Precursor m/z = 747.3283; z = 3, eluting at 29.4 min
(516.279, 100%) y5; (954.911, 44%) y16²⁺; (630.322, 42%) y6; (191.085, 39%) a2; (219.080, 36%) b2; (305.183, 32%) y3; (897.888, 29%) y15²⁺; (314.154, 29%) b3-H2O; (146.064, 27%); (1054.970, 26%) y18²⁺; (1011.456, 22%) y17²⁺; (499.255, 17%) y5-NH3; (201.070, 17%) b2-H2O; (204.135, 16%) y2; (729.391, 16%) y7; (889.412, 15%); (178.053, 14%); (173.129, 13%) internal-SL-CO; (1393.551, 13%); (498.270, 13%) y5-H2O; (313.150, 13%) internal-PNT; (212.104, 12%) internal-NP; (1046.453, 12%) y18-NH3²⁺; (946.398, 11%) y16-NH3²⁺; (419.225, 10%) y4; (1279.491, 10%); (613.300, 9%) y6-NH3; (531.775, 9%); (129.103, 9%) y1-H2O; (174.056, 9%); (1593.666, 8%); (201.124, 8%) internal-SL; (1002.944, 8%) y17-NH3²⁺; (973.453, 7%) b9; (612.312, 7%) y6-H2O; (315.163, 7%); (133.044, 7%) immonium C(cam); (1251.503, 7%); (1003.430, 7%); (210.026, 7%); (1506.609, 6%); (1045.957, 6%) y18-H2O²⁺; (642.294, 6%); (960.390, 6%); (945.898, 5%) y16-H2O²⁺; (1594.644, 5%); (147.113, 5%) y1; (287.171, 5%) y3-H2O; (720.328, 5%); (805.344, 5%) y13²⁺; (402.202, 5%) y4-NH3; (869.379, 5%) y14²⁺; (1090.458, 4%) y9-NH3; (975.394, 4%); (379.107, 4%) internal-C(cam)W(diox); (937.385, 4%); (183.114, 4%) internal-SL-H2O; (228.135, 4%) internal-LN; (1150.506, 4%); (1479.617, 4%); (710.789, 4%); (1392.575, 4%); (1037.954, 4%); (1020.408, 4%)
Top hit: MSLNGQRGEC(cam)W(diox)C(cam)VNPNTGK
Est. probability: 0.90
Mods: carbamidomethylation on C10, dioxidation on W11 and carbamidomethylation on C12
Bond coverage: 14 of 18
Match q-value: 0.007
Measured neutral mass: 2238.963 Da

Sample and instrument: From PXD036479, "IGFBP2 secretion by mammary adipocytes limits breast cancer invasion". The sample was sourced from Homo sapiens. Sample conditions: material: conditioned medium; extract: GFP-trap immunoprecipitation after DTBP cross-linking. The proteins had been digested by trypsin. The spectra come from Q Exactive HF, and fragmentation was by HCD.